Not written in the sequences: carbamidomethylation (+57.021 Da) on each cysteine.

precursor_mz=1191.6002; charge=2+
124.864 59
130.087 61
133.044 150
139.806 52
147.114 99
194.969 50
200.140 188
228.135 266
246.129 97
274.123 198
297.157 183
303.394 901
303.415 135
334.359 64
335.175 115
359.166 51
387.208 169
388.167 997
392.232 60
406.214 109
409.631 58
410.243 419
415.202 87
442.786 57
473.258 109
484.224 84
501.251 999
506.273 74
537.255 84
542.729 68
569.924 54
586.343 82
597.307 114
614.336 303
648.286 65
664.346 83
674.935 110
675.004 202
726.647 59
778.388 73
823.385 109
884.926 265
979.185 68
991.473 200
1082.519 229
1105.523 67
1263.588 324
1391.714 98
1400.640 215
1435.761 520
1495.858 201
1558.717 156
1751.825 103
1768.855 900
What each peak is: {"y1 +K": 147.114, "y3 +GM": 335.175, "y4 +A": 406.214, "y5 +M": 537.255, "y8 +SAQ": 823.385, "y10 +PA": 991.473, "y11 +N": 1105.523, "y13 +GT": 1263.588, "y14 +H": 1400.640, "y16 +SA": 1558.717, "y18 +PI": 1768.855, "y18^2": 884.926, "b2 +NI": 228.135, "b3 +C": 388.167, "b4 +L": 501.251, "b5 +I": 614.336, "b13": 1391.714, "y1-NH3": 130.087, "y6-NH3": 648.286, "y18-NH3": 1751.825, "b4-NH3": 484.224, "b5-NH3": 597.307, "a2": 200.140, "a4": 473.258, "a5": 586.343, "int. IC-CO": 246.129, "int. IC": 274.123, "int. ICL": 387.208, "int. PISAH": 506.273, "C(cam) immonium": 133.044}
Ranking: {"NICLIPISAHGTNPASAQMAGMK": "high"}
Formula: C100H168N30O31S3; Calculated monoisotopic mass: 2381.1654 Da; Error: +8.6 ppm; Explained intensity: 64%; Bonds covered: 14 of 22; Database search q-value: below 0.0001; Source protein: Glycine cleavage system P protein (Gldc, Q9VH09); Taxon: Drosophila melanogaster; Neutral mass: 2381.186 Da; Residues the ladder does not order: N1-I2, P6-I7, S8-A9, G11-T12, P14-A15, S16-Q18, G21-M22

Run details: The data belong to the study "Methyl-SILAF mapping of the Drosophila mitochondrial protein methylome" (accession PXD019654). The biological source of the sample is Drosophila melanogaster. The digestion used trypsin. Precursor fragmentation: HCD.